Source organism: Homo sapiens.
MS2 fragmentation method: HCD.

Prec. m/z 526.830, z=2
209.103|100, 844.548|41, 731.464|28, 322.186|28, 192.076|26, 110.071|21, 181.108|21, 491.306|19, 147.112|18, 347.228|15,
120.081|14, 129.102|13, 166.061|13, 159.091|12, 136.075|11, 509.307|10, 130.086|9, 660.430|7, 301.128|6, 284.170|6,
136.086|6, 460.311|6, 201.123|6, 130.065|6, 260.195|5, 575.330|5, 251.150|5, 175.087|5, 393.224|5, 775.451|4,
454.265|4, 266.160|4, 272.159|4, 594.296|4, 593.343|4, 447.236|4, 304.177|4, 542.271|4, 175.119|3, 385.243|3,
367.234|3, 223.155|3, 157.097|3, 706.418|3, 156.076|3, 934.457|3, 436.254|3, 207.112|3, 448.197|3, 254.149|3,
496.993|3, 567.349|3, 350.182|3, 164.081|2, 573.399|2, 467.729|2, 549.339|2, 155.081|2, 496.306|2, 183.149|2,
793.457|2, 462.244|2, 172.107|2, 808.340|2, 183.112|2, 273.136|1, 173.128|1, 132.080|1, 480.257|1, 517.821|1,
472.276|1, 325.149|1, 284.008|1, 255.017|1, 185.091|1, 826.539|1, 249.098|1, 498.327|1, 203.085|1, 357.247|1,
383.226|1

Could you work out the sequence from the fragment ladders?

The precursor ion (m/z 526.830, charge 2+) has a neutral mass of 1051.645 Da.

y ions read from the C-terminal end; the starting point is water plus a proton (19.018):
y1 147.112: +128.094 = K
y2 260.195: +113.083 = L/I
y3 347.228: +87.033 = S
y4 460.311: +113.083 = L/I
y5 573.399: +113.088 = L/I
y6 660.430: +87.031 = S
y7 731.464: +71.034 = A
y8 844.548: +113.084 = L/I
MH+ minus the last y ion: 208.10 = tentatively A + H, order unknown

b series, N-terminal residue first, counted from a proton (1.007):
b2 209.103: +208.096 = tentatively A + H, order unknown
b3 322.186: +113.083 = L/I
b4 393.224: +71.038 = A
b5 480.257: +87.033 = S
b6 593.343: +113.086 = L/I
b7 706.418: +113.075 = L/I
b8 793.457: +87.039 = S
Gap from the last b ion to MH+ - H2O: 241.19 = tentatively K + L/I, order unknown

Putting the steps together: <208.096>LASLLSLK. This is not a full sequence. L = Leu or Ile.

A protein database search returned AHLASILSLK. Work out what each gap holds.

AH weighs 208.096, for the gap of 208.096.
Whole peptide: calculated 1051.639 Da, measured 1051.645.

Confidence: fairly confident, 90%
Annotated peaks:
110.071 imm. H
129.102 y1-H2O
130.086 y1-NH3
147.112 y1
173.128 internal SI-CO
181.108 a2
183.112 internal SI-H2O
201.123 internal SI
209.103 b2
223.155 internal HL-CO
251.150 internal HL
254.149 internal LAS-H2O
260.195 y2
272.159 internal LAS
304.177 b3-H2O
322.186 b3
347.228 y3
385.243 internal LASI
393.224 b4
460.311 y4
462.244 b5-H2O
480.257 b5
491.306 y9^2
517.821 precursor-H2O^2
573.399 y5
575.330 b6-H2O
593.343 b6
660.430 y6
706.418 b7
731.464 y7
775.451 b8-H2O
793.457 b8
826.539 y8-H2O
844.548 y8